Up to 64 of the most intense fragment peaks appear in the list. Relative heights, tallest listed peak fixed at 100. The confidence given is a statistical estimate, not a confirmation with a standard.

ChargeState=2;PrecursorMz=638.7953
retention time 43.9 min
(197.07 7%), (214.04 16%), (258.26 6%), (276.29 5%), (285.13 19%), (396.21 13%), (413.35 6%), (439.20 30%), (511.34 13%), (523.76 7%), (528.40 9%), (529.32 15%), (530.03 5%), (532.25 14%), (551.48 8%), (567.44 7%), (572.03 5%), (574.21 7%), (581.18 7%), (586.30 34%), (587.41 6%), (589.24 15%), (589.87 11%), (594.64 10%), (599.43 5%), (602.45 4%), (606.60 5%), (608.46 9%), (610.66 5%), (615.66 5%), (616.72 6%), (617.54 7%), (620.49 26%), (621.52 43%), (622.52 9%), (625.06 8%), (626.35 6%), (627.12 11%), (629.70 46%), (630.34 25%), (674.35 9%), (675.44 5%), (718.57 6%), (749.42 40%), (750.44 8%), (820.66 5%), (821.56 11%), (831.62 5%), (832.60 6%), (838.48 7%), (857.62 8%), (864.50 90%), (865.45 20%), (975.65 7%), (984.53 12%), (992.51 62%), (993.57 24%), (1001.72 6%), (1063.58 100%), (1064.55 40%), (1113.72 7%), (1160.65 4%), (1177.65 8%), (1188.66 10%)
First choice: VNAQDYFYEK
Confidence: 99%
Not ruled out: none close
PTMs: none
Chemical formula: C59H81N13O19
Precursor error: -0.9 ppm
Bonds covered: 8 of 9
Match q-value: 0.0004
Protein's organism: Butyrivibrio fibrisolvens
Neutral mass: 1275.576 Da
Order not fixed by the main ion series: E9-K10
Fragment assignments: 1063.58 -> y8; 864.50 -> y6; 992.51 -> y7; 629.70 -> precursor-H2O^2+; 1064.55 -> y8 iso1; 749.42 -> y5; 586.30 -> y4; 439.20 -> y3; 993.57 -> y7 iso1; 865.45 -> y6 iso1; 285.13 -> b3; 214.04 -> b2; 589.24 -> y9^2+; 532.25 -> y8^2+; 396.21 -> b4-NH3; 511.34 -> b5-NH3; 984.53 -> b8-NH3; 674.35 -> b6-NH3; 528.40 -> b5; 1177.65 -> y9; 750.44 -> y5 iso1; 838.48 -> b7; 197.07 -> b2-NH3; 258.26 -> y2-H2O; 413.35 -> b4; 587.41 -> y4 iso1; 675.44 -> b6-NH3 iso1; 276.29 -> y2; 1160.65 -> y9-NH3

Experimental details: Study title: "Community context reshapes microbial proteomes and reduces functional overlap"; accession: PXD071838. Protease: trypsin. Note that fragmentation was by CID. MS2 resolution: low (0.5 m/z tolerance).